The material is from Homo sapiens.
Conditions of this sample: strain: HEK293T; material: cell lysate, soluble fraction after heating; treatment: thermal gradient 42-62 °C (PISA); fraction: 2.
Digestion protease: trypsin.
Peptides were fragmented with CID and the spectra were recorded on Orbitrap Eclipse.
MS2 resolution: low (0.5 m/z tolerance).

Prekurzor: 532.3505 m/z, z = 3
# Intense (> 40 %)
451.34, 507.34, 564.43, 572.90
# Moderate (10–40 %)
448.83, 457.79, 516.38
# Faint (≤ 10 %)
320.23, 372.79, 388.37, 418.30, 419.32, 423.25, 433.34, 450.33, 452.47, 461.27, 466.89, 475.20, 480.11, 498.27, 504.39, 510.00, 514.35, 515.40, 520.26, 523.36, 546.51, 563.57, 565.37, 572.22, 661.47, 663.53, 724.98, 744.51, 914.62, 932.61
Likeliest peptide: [TMTpro]-LIAAATSVLK[TMTpro]
Estimated confidence: 99%
Mods: a TMTpro tag on the N-terminus and a TMTpro tag on K10
Formula: C61[13C]14H133N13[15N]4O19
Theoretical neutral mass: 1594.0315 Da
Backbone bonds with an ion: 6 of 9
Protein's organism: Homo sapiens
Measured neutral mass: 1594.030 Da
Matched peaks: 372.79 b5++ | 418.30 b1 | 423.25 b6++ | 433.34 y1-H2O | 451.34 y1 | 452.47 y1 iso1 | 457.79 b7-H2O++ | 507.34 b8-H2O++ | 516.38 b8++ | 564.43 y2 | 565.37 y2 iso1 | 572.90 b9++ | 663.53 y3 | 744.51 b5 | 914.62 b7-H2O | 932.61 b7